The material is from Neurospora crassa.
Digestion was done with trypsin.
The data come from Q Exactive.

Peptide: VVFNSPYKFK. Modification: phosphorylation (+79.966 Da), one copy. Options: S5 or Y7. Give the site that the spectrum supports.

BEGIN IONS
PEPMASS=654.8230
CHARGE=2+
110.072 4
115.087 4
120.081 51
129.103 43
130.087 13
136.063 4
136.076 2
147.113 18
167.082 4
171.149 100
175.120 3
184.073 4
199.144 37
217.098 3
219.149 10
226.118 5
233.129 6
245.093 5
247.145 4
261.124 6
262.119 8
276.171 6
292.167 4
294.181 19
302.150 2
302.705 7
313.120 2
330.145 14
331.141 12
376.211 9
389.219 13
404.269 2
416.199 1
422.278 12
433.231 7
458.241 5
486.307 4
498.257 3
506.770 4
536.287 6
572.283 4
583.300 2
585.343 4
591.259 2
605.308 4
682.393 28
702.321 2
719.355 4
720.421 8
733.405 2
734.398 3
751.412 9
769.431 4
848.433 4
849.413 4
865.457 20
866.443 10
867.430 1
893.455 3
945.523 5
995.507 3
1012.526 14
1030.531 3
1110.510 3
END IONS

The signal assigned to y4 at 585.343 and y5 at 682.393 is compatible with S5 and not with Y7. VVFNS[Phospho]PYKFK, with S5 as the site.

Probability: 0.99
Identified fragments:
y1: 147.113
y2: 294.181
y3: 422.278
y4: 585.343
y5: 682.393
y8: 1110.510
b2: 199.144
y1-H2O: 129.103
y1-NH3: 130.087
y2-H2O: 276.171
y3-H2O: 404.269
y6-H3PO4: 751.412
y6-H3PO4++: 376.211
y6-H2O++: 416.199
y7-H3PO4: 865.457
y7-H3PO4++: 433.231
y8-H3PO4: 1012.526
y8-H3PO4++: 506.770
a2: 171.149
internal-VF-CO: 219.149
internal-PY-CO: 233.129
internal-VF: 247.145
internal-PY: 261.124
internal-FN: 262.119
internal-YK: 292.167
internal-PYK: 389.219
internal-PYKF: 536.287
imm F: 120.081
imm Y: 136.076